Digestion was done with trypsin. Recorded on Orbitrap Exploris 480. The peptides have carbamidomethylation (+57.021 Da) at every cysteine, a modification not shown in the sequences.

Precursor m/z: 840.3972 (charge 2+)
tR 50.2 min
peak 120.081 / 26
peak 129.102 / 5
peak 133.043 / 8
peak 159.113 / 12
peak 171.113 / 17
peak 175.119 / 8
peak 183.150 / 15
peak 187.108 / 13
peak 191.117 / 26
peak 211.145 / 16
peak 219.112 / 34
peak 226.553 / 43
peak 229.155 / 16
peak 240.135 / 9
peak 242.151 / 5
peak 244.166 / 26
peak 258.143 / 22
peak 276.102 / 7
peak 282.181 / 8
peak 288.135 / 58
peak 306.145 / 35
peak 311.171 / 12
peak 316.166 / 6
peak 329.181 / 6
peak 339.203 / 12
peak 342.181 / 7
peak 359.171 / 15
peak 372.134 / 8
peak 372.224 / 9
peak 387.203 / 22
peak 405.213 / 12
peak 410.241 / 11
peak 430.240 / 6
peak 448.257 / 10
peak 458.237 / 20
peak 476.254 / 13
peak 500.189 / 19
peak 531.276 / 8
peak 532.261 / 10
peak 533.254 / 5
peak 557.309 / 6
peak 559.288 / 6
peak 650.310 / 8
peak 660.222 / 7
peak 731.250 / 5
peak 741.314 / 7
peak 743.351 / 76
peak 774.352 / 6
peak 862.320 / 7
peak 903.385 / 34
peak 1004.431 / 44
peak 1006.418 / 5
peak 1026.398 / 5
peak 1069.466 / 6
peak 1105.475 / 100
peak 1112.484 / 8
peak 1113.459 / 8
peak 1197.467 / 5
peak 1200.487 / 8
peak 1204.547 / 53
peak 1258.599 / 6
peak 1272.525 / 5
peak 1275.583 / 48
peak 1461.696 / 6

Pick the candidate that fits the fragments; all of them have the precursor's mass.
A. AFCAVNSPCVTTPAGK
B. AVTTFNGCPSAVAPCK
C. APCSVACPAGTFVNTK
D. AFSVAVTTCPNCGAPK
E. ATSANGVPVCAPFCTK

Answer: D

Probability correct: 0.99
Marked peaks: 1105.48 -> y10, 743.35 -> y7, 288.14 -> b3-H2O, 1204.55 -> y11, 1275.58 -> y12, 1004.43 -> y9, 306.15 -> b3, 219.11 -> b2, 903.39 -> y8, 120.08 -> immonium F, 244.17 -> y2, 191.12 -> a2, 387.20 -> b4-H2O, 258.14 -> int(SVA), 458.24 -> b5-H2O, 500.19 -> int(PNCGA), 171.11 -> int(VA), 187.11 -> int(SV), 476.25 -> b5, 159.11 -> int(SV-CO), 405.21 -> b4, 448.26 -> a5, 532.26 -> y5, 372.22 -> y4, 240.14 -> int(SVA-H2O), 133.04 -> immonium C(cam), 372.13 -> int(CPN), 1461.70 -> y14, 557.31 -> b6-H2O, 129.10 -> y1-H2O